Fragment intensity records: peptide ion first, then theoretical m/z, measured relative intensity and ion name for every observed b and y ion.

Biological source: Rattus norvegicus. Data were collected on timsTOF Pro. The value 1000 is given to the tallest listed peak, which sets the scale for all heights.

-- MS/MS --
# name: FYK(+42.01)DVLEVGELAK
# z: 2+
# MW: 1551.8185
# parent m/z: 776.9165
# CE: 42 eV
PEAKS
218.15,155(y2) 311.14,159(b2)
331.23,277(y3) 460.28,176(y4)
481.24,551(b3) 517.30,714(y5)
596.27,676(b4) 616.37,646(y6)
695.34,455(b5) 745.41,737(y7)
808.42,125(b6) 858.49,1000(y8)
937.47,93(b7) 957.56,426(y9)
1036.54,64(b8) 1072.59,532(y10)
1093.56,53(b9) 1222.60,62(b10)
1242.69,106(y11) 1335.68,72(b11)
1405.76,95(y12)

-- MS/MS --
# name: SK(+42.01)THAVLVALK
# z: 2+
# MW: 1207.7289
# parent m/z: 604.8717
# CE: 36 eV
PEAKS
258.14,312(b2) 260.20,171(y2)
331.23,428(y3) 359.19,250(b3)
430.30,558(y4) 496.25,240(b4)
543.39,253(y5) 567.29,585(b5)
642.45,257(y6) 666.36,1000(b6)
713.49,229(y7) 779.44,349(b7)
850.55,185(y8) 878.51,370(b8)
949.55,407(b9) 951.60,442(y9)
1062.63,86(b10)

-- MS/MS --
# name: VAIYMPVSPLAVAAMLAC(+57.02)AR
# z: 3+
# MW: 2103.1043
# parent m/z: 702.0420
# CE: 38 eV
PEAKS
284.20,610(b3) 447.26,540(b4)
477.22,90(y4) 578.30,670(b5)
590.31,670(y5) 622.34,640(y12++)
721.35,520(y6) 763.91,700(y15++)
792.39,1000(y7) 863.42,720(y8)
958.51,190(b9) 962.49,90(y9)
1142.63,110(b11) 1243.66,500(y12)
1330.70,90(y13)

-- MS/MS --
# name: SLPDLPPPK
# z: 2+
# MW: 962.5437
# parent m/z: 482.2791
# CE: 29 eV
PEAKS
244.17,743(y2) 341.22,581(y3)
438.27,905(y4) 551.36,1000(y5)
666.38,486(y6) 763.43,829(y7)

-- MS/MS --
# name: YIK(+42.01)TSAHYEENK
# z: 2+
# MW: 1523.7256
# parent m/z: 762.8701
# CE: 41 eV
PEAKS
261.16,897(y2) 277.15,243(b2)
390.20,596(y3) 447.26,779(b3)
519.24,463(y4) 548.31,368(b4)
635.34,581(b5) 682.30,360(y5)
706.38,699(b6) 819.36,632(y6)
843.44,412(b7) 890.40,919(y7)
977.43,846(y8) 1006.50,485(b8)
1078.48,1000(y9) 1135.54,390(b9)
1248.59,360(y10) 1264.58,463(b10)
1361.67,272(y11) 1378.63,382(b11)

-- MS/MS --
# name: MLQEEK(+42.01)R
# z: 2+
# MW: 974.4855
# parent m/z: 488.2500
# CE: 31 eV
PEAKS
345.22,116(y2) 373.19,140(b3)
474.27,186(y3) 603.31,304(y4)
731.37,1000(y5) 844.45,269(y6)

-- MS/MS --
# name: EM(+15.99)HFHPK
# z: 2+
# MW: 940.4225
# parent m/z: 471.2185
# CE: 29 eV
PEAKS
244.17,718(y2) 277.09,336(b2)
381.22,464(y3) 414.14,1000(b3)
528.29,664(y4) 561.21,627(b4)
665.35,854(y5) 698.27,655(b5)
795.32,518(b6) 812.39,473(y6)

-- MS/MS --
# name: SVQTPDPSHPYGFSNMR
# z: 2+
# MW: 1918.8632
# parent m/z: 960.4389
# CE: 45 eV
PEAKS
416.21,489(b4) 628.29,545(b6)
654.30,511(y5) 874.39,1000(y7)
971.44,852(y8) 1108.50,386(y9)
1292.58,227(y11)

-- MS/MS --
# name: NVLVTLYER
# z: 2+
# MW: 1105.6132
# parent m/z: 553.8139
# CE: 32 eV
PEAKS
214.12,592(b2) 327.20,160(b3)
426.27,400(b4) 467.22,1000(y3)
580.31,376(y4) 681.36,456(y5)
780.43,416(y6) 893.51,800(y7)